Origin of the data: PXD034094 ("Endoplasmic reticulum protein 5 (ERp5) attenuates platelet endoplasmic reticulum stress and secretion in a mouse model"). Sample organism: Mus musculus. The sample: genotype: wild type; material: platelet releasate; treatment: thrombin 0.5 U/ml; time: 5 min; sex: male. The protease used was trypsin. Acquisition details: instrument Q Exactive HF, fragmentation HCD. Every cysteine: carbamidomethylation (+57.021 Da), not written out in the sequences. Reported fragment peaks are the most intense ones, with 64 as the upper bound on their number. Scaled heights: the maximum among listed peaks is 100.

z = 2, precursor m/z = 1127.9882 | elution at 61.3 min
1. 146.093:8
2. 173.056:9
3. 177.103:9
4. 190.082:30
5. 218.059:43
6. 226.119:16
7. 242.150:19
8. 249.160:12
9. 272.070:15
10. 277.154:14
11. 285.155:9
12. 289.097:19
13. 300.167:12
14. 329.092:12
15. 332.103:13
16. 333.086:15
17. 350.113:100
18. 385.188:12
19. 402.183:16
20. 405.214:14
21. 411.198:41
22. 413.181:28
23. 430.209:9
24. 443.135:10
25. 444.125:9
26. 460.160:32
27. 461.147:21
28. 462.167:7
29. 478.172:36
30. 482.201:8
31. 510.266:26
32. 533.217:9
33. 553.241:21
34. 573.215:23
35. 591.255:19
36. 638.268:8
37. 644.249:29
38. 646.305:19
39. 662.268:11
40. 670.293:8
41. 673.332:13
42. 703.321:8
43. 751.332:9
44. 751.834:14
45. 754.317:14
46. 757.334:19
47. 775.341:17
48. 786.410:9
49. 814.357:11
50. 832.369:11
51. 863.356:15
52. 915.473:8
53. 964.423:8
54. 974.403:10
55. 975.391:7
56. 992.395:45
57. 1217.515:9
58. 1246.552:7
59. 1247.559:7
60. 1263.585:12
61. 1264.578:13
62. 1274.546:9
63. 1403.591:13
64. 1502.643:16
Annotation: y2 190.082 | y3 350.113 | y4 478.172 | y5 591.255 | y6 754.317 | y11 1263.585 | b6 662.268 | b7 775.341 | b8 832.369 | b9 992.395 | b11 1217.515 | b12 1274.546 | y2-NH3 173.056 | y3-H2O 332.103 | y3-NH3 333.086 | y4-H2O 460.160 | y4-NH3 461.147 | y8-NH3 964.423 | y11-NH3 1246.552 | b4-H2O 413.181 | b5-H2O 573.215 | b6-H2O 644.249 | b7-H2O 757.334 | b8-H2O 814.357 | b9-H2O 974.403 | internal GC 218.059 | internal PQ 226.119 | internal LQ 242.150 | internal YL-CO 249.160 | internal YL 277.154 | internal GQV 285.155 | internal QC 289.097 | internal LQC 402.183 | internal YLQ 405.214 | internal PQGQ 411.198 | internal PQGQV 510.266 | internal PGFCA 533.217 | internal PGFCAL 646.305 | internal PQGQVY 673.332 | y11-NH3 M+1 1247.559 | y11 M+1 1264.578
Candidates, best first: {"EPGFCALGCPQGQVYLQCGN": 0.99}
Chemical formula: C95H143N27O31S3
Calculated monoisotopic mass: 2253.9605 Da
Error: +0.6 ppm
Explained intensity: 77%
Bond coverage: 11 of 19
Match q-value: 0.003
Source protein: von Willebrand factor (Vwf, Q8CIZ8)
Neutral mass: 2253.962 Da